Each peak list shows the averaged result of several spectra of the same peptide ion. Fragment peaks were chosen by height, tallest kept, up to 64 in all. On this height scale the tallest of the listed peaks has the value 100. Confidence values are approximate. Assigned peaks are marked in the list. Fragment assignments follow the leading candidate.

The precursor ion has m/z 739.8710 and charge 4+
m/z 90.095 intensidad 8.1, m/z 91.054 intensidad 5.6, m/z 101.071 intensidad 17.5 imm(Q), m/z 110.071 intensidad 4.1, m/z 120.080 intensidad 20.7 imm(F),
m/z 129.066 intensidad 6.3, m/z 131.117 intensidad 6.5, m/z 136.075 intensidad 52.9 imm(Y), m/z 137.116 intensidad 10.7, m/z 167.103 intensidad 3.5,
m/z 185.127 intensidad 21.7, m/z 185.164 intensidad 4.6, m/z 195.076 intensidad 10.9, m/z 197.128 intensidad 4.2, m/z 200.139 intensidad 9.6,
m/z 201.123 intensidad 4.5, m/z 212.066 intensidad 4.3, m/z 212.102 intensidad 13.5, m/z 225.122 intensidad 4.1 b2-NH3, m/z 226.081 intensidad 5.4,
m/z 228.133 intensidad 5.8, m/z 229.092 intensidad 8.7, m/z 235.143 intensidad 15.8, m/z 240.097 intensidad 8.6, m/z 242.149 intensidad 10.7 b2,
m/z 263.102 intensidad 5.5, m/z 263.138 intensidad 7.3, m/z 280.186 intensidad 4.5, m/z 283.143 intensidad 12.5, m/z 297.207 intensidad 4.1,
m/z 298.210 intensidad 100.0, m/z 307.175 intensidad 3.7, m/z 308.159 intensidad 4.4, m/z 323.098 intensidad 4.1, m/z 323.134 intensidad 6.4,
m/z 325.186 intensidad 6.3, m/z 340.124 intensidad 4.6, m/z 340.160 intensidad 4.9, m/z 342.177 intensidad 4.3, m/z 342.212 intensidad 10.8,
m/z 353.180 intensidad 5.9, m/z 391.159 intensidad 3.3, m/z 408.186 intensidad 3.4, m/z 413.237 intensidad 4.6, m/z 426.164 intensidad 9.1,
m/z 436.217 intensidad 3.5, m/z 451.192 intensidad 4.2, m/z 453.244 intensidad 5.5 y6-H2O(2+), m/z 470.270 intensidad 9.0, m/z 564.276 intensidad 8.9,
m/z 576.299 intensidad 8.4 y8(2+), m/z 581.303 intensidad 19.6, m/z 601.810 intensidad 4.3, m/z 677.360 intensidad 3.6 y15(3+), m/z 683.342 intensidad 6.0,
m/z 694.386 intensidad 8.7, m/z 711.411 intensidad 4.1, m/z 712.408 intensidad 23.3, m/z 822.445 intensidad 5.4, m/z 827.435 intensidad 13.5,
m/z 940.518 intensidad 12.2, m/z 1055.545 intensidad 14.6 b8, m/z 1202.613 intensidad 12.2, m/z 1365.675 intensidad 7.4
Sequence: LQM(+57.02)QQLQQNNIVYFDLDK(+57.02)YDIR(+57.02) (speculative, 35%); LQM(+57.02)QQLQQNNIVYFDLDKYD(+57.02)IR(+57.02) (speculative, 5%); LQM(+57.02)QQLQQNNIVYFDLD(+57.02)KYDIR(+57.02) (speculative, 5%); LQM(+57.02)QQLQQNNIVYFD(+57.02)LDKYDIR(+57.02) (speculative, 5%)

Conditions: Source species: Escherichia coli. Fragmentation technique: HCD.